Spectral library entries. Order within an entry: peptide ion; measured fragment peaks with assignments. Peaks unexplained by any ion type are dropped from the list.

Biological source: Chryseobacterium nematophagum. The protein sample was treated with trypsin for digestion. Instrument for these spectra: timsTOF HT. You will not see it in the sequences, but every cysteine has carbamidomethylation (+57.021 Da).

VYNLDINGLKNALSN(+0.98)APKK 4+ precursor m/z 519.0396
mz 645.353 intensity 100 "y6"
mz 1468.848 intensity 64 "y14"
mz 1583.880 intensity 62 "y15"
mz 848.989 intensity 50 "y16^2"
mz 758.442 intensity 49 "y7"
mz 372.258 intensity 41 "y3"
mz 678.381 intensity 40 "y13^2"
mz 558.325 intensity 27 "y5"
mz 377.179 intensity 26 "b3"
mz 621.364 intensity 25 "y12^2"
mz 536.313 intensity 24 "y10^2"
mz 604.343 intensity 22 "y17^3"
Certainty: fairly confident, 95%

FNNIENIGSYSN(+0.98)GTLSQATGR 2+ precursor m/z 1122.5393
mz 2244.058 intensity 100 "prec"
mz 845.420 intensity 7 "b7"
mz 828.388 intensity 7 "b7-NH3"
mz 1399.654 intensity 4 "y14"
mz 890.468 intensity 4 "y9"
mz 732.335 intensity 4 "b6"
mz 1092.516 intensity 3 "y11"
mz 619.315 intensity 3 "y6"
mz 601.264 intensity 2 "b5-NH3"
mz 1982.935 intensity 2 "y19"
mz 715.302 intensity 2 "b6-NH3"
mz 732.403 intensity 2 "y7"
mz 885.411 intensity 2 "b8-NH3"
mz 532.286 intensity 2 "y5"
mz 1512.711 intensity 2 "y15"
mz 619.303 intensity 2 "y12-H2O^2"
mz 817.418 intensity 2 "a7"
mz 404.231 intensity 1 "y4"
mz 833.434 intensity 1 "y8"
mz 934.965 intensity 1 "y18^2"
Certainty: fairly confident, 95%

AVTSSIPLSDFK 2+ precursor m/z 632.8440
mz 706.377 intensity 100 "y6"
mz 1094.573 intensity 28 "y10"
mz 906.493 intensity 18 "y8"
mz 819.464 intensity 14 "y7"
mz 993.528 intensity 14 "y9"
mz 496.242 intensity 10 "y4"
mz 413.204 intensity 9 "int(PLSD)"
mz 541.296 intensity 6 "b6-H2O"
mz 294.179 intensity 6 "y2"
mz 623.839 intensity 4 "prec-H2O^2"
mz 1264.673 intensity 4 "prec"
mz 688.376 intensity 4 "y6-H2O"
mz 341.176 intensity 4 "b4-H2O"
mz 1076.558 intensity 3 "y10-H2O"
mz 428.212 intensity 3 "b5-H2O"
mz 560.270 intensity 3 "int(PLSDF)"
mz 272.163 intensity 3 "b3"
mz 392.188 intensity 2 "y3-NH3"
mz 446.227 intensity 2 "b5"
mz 254.149 intensity 2 "b3-H2O"
mz 638.358 intensity 1 "b7-H2O"
mz 888.479 intensity 1 "y8-H2O"
Certainty: confident, 99%

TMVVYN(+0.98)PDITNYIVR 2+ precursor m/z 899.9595
mz 1090.589 intensity 100 "y9"
mz 1368.681 intensity 46 "y11"
mz 1205.614 intensity 39 "y10"
mz 332.163 intensity 35 "b3"
mz 431.233 intensity 22 "b4"
mz 1467.754 intensity 21 "y12"
mz 765.423 intensity 20 "y6"
mz 1798.909 intensity 18 "prec"
mz 709.324 intensity 16 "b6"
mz 1566.814 intensity 12 "y13"
mz 594.299 intensity 11 "b5"
mz 566.299 intensity 8 "a5"
mz 691.311 intensity 7 "b6-H2O"
mz 403.237 intensity 7 "a4"
mz 477.234 intensity 6 "int(VVYN(+0.98))"
mz 576.282 intensity 6 "b5-H2O"
mz 378.167 intensity 5 "int(VYN(+0.98))"
mz 878.513 intensity 5 "y7"
mz 993.534 intensity 4 "y8"
mz 664.376 intensity 4 "y5"
mz 413.219 intensity 4 "b4-H2O"
mz 387.274 intensity 4 "y3"
mz 550.334 intensity 4 "y4"
mz 233.094 intensity 3 "b2"
mz 603.815 intensity 3 "y10^2 isotope"
mz 1034.481 intensity 3 "b9"
mz 603.315 intensity 2 "y10^2"
mz 890.950 intensity 2 "prec-H2O^2"
mz 681.325 intensity 2 "a6"
Certainty: confident, 99%